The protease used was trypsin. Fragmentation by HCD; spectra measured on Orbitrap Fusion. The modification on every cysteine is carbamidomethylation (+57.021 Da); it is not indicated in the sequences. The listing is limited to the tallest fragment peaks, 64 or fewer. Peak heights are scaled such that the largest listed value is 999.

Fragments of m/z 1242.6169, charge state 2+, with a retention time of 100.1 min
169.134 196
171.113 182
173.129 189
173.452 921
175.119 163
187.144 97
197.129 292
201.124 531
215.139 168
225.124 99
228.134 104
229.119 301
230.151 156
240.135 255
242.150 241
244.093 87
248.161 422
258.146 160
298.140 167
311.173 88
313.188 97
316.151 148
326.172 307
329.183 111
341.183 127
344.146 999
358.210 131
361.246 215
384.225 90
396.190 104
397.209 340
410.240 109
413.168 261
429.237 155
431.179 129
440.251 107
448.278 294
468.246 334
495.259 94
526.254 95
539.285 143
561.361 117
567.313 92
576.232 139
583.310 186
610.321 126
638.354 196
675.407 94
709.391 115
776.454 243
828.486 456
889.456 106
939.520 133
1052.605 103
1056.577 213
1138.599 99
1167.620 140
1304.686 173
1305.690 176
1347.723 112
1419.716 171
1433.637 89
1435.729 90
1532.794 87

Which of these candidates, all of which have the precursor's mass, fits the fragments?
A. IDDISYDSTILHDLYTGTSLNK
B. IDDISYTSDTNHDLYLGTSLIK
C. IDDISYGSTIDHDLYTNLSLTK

Final answer: C, IDDISYGSTIDHDLYTNLSLTK. Totals of matched b and y ions: 3 for A, 4 for B and 15 for C.

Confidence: 98%
Annotation:
a2	201.12
b2	229.12
y2-H2O	230.15
y2	248.16
int TNL-H2O	311.17
a3	316.15
int TNL	329.18
b3	344.15
y3	361.25
int DDIS	431.18
y4	448.28
b5-H2O	526.25
y5	561.36
y6	675.41
y7	776.45
y16 2+	889.46
y8	939.52
y9	1052.61
y10	1167.62
y11	1304.69
y11 iso1	1305.69
y12	1419.72
y13	1532.79